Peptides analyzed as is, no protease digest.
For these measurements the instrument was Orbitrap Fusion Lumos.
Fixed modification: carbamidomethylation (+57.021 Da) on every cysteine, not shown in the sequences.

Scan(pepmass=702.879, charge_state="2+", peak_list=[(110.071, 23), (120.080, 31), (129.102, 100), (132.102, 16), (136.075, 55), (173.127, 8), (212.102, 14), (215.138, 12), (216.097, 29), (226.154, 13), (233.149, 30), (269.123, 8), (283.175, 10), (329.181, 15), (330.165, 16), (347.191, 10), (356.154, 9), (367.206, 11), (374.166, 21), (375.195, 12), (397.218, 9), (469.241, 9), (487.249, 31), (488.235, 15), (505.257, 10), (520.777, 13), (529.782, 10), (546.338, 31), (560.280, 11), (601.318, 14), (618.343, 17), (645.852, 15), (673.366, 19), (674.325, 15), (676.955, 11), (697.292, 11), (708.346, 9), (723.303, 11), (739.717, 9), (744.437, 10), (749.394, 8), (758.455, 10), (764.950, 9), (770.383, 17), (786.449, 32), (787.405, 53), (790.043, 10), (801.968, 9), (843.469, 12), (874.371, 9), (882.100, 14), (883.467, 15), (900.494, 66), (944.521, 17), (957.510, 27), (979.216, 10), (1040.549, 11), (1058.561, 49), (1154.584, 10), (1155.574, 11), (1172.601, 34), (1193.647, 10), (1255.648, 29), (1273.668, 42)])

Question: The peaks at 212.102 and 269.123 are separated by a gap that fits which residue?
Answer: It works out to 57.021, which fits glycine (G) (residue mass 57.021).

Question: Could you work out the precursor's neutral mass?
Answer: The neutral mass is 1403.743 Da, from (m/z − 1.00728) × 2.

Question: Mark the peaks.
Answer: 132.102 = y1 +I | 233.149 = y2 +T | 347.191 = y3 +N | 505.257 = y5 +GT | 618.343 = y6 +L | 1193.647 = y11 | 645.852 = y12(2+) +P | 212.102 = b2 +NP | 269.123 = b3 +G | 397.218 = b4 +K | 560.280 = b5 +Y | 674.325 = b6 +N | 787.405 = b7 +I | 900.494 = b8 +L | 957.510 = b9 +G | 1058.561 = b10 +T | 529.782 = b10(2+) | 1172.601 = b11 +N | 215.138 = y2-H2O | 329.181 = y3-H2O | 330.165 = y3-NH3 | 487.249 = y5-H2O | 488.235 = y5-NH3 | 601.318 = y6-NH3 | 770.383 = b7-NH3 | 883.467 = b8-NH3 | 1040.549 = b10-H2O | 520.777 = b10-H2O(2+) | 1154.584 = b11-H2O | 1155.574 = b11-NH3 | 1255.648 = b12-H2O | 216.097 = int TN | 283.175 = int PGK | 374.166 = int GTNT | 673.366 = int PGKYNI | 136.075 = immonium Y

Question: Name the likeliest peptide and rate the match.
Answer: NPGKYNILGTNTI, 0.99

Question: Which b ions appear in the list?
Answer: b2, b3, b4, b5, b6, b7, b8, b9, b10 and b11.

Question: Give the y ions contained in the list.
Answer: y1, y2, y3, y5, y6, y11 and y12.